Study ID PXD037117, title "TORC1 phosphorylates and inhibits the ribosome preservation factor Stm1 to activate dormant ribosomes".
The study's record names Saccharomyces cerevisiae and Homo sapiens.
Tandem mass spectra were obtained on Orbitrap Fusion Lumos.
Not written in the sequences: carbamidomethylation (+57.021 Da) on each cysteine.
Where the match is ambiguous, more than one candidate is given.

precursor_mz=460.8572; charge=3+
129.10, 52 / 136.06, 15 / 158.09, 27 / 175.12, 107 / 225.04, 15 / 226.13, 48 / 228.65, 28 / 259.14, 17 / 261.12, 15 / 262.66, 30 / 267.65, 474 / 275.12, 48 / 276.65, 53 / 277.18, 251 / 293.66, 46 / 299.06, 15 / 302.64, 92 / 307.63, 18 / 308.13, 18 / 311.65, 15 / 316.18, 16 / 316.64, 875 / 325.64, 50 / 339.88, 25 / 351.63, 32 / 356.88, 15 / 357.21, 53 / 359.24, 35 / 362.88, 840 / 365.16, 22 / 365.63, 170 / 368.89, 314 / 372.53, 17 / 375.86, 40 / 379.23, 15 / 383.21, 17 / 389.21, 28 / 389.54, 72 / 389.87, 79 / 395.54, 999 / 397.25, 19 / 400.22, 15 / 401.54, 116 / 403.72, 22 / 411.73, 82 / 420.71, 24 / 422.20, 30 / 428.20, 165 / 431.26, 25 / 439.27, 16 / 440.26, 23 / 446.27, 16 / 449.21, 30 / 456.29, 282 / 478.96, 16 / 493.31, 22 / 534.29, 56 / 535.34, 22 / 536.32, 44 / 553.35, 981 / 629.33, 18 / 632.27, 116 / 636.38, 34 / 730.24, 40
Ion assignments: 158.09: y1-NH3; 175.12: y1; 226.13: b2-H3PO4; 228.65: y4++; 275.12: b4-H3PO4++; 277.18: y5++; 359.24: y3; 365.63: b5-H3PO4++; 379.23: PPAI internal; 428.20: prec-H3PO4+++; 439.27: y4-NH3; 456.29: y4; 536.32: y5-NH3; 553.35: y5; 636.38: y6-H3PO4; 730.24: b5-H3PO4
Peptide matches:
1) S(ph)RS(ph)RT(ph)PPAIR, probability 99%
PTMs: phosphorylation on S1, phosphorylation on S3 and phosphorylation on T5; Theoretical neutral mass: 1379.5513 Da; Matched intensity: 31%; Measured neutral mass: 1379.550 Da